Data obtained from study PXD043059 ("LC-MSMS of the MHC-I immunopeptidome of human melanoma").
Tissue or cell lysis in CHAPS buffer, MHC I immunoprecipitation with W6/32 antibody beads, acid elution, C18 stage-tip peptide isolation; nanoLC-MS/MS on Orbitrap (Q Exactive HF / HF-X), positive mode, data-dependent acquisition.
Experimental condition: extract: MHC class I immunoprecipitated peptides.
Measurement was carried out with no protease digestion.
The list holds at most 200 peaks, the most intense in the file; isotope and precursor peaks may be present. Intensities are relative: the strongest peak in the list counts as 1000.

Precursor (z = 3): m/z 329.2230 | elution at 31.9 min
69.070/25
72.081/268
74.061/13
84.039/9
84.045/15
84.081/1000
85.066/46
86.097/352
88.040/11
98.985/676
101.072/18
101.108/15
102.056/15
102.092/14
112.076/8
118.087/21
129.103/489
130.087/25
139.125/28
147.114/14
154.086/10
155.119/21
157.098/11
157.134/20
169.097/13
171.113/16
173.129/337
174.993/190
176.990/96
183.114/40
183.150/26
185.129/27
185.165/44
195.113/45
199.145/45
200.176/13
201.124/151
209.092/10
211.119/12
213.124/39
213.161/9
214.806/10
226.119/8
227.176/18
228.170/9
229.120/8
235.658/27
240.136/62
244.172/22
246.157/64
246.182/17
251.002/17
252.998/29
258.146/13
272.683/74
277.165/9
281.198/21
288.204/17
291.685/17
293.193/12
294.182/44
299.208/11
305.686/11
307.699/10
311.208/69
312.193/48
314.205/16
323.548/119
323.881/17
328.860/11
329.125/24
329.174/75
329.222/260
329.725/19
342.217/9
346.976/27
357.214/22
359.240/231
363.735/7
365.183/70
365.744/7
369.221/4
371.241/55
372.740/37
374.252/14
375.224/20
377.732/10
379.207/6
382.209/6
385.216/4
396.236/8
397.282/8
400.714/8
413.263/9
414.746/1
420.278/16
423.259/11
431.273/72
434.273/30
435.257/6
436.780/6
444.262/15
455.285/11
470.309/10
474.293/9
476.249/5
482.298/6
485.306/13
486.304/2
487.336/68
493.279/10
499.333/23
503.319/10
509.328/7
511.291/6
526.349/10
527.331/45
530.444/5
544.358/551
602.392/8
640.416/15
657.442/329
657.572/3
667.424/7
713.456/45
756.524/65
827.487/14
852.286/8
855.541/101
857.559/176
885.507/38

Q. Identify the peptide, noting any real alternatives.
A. KTVIGKARL, 99%

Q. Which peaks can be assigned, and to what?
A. 72.081 imm V, 74.061 imm T, 84.081 imm K-NH3, 86.097 imm L/I, 101.108 a1, 213.124 b2-NH3, 235.658 y4-NH3(2+), 244.172 y4(2+), 272.683 y5(2+), 288.204 y2, 299.208 IGK internal, 311.208 b3-H2O, 312.193 b3-NH3, 323.548 precursor-NH3(3+), 323.881 precursor-NH3(3+) iso1, 329.222 precursor(3+), 342.217 y3-NH3, 359.240 y3, 413.263 GKAR internal, 420.278 y8-H2O(2+), 470.309 y4-NH3, 482.298 b5-NH3, 487.336 y4, 527.331 y5-NH3, 544.358 y5, 640.416 y6-NH3, 657.442 y6, 857.559 y8

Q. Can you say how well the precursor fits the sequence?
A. Referenced to the computed m/z of 329.2221, the error is +2.8 ppm.

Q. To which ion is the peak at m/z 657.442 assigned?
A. The peak at m/z 657.442 is the ion y6, which here means the last 6 residues (IGKARL), charge 1+.